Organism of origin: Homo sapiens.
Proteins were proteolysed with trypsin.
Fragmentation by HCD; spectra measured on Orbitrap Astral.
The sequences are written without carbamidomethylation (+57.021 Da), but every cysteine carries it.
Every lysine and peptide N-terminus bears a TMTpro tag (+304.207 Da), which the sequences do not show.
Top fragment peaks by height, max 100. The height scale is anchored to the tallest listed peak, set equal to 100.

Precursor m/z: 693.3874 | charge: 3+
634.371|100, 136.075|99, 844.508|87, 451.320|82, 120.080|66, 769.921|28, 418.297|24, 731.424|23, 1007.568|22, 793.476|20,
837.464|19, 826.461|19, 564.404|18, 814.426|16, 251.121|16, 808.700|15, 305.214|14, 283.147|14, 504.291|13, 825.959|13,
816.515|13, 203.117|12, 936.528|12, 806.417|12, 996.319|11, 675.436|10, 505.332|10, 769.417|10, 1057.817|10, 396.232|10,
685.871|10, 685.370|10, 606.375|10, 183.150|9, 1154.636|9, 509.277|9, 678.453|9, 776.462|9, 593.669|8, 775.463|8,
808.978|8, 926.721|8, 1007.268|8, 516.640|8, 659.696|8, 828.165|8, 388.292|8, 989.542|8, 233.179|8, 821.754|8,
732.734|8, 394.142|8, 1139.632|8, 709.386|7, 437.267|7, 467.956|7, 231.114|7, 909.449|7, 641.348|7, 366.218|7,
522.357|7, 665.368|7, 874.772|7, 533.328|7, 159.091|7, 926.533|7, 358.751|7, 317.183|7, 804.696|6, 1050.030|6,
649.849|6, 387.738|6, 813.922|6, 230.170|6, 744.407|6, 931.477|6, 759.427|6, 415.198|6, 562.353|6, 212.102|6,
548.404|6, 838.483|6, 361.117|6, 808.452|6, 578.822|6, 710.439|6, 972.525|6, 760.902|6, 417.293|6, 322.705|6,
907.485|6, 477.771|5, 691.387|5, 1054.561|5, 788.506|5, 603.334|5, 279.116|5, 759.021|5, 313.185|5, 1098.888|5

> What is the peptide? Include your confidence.
ISEPLYFMDNLK
Conf.: firm, 99%
Close rivals: none in contention

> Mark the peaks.
  120.08 imm. F
  136.08 imm. Y
  251.12 internal-FM-CO
  279.12 internal-FM
  305.21 tag ion
  361.12 internal-MDN
  394.14 internal-FMD
  418.30 b1
  451.32 y1
  505.33 b2
  564.40 y2
  606.38 a3
  634.37 b3
  665.37 y8-H2O++
  678.45 y3
  731.42 b4
  775.46 y4-H2O
  793.48 y4
  816.52 a5
  844.51 b5
  907.49 y5-NH3
  1007.57 b6
  1054.56 y6-NH3
  1154.64 b7